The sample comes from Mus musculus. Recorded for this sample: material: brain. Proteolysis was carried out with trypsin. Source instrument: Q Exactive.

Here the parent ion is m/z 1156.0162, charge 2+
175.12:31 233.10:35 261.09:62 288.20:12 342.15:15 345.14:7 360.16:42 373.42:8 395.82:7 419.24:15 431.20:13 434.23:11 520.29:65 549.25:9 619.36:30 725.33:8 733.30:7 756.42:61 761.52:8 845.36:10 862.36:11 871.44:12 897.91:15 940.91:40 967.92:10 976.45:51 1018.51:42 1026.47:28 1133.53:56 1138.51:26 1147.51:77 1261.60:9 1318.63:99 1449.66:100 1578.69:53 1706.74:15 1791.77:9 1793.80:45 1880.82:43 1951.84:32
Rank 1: EMVASSQEMGQDFDHVTMLR
Chance of being right: 0.99
Close rivals: none found
Calculated mass: 2310.0079 Da | Share of listed intensity explained: 90% | Cleavages seen: 18 of 19 | From protein: Spectrin beta chain, erythrocytic (Sptb, P15508) | Position in protein: 1702-1721 | Observed mass: 2310.018 Da | Order taken from the database: E1-M2
Annotation:
* 175.12 = y1
* 233.10 = a2
* 261.09 = b2
* 288.20 = y2
* 342.15 = b3-H2O
* 345.14 = int. SQE
* 360.16 = b3
* 419.24 = y3
* 431.20 = b4
* 520.29 = y4
* 619.36 = y5
* 725.33 = y12++
* 756.42 = y6
* 845.36 = y14-NH3++
* 862.36 = b8
* 871.44 = y7
* 940.91 = y16++
* 967.92 = y17-NH3++
* 976.45 = y17++
* 1018.51 = y8
* 1133.53 = y9
* 1147.51 = precursor-NH3++
* 1261.60 = y10
* 1318.63 = y11
* 1449.66 = y12
* 1578.69 = y13
* 1706.74 = y14
* 1793.80 = y15
* 1880.82 = y16
* 1951.84 = y17